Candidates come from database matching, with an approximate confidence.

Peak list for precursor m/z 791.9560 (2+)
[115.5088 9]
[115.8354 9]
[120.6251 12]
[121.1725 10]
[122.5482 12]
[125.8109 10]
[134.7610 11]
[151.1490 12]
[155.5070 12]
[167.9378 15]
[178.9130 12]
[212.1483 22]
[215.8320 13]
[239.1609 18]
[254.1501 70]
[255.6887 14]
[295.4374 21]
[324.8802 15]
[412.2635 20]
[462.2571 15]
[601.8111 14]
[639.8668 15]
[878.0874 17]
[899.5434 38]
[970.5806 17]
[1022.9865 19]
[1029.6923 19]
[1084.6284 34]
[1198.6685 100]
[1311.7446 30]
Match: ASLINNAFQLVSIGK(+8), confident
Modifications: a heavy SILAC label on K15
Matched intensity: 52%
Backbone bonds with an ion: 7 of 14
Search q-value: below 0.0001
Protein's organism: Homo sapiens
Neutral mass: 1581.897 Da
Residues the ladder does not order: A1-L3, F8-V11, S12-I13, G14-K15
Labelled peaks: 212.1483 -> y2, 254.1501 -> b3-H2O, 412.2635 -> y4, 899.5434 -> y8, 970.5806 -> y9, 1084.6284 -> y10, 1198.6685 -> y11, 1311.7446 -> y12

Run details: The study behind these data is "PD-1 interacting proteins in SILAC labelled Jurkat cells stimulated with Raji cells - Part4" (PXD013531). The material is from Homo sapiens. Jurkat-PD-1-OST cells mixed with SILAC heavy (Lys8/Arg10) Raji cells plus SEE, lysed in n-dodecyl-β-maltoside, Strep-Tactin affinity purification, trypsin digestion; Orbitrap Fusion Lumos HCD data-dependent acquisition. Protein digestion was performed with trypsin. Run on Orbitrap Fusion Lumos. Multiply charged fragments may be listed at their singly charged m/z, since the data were charge-deconvoluted.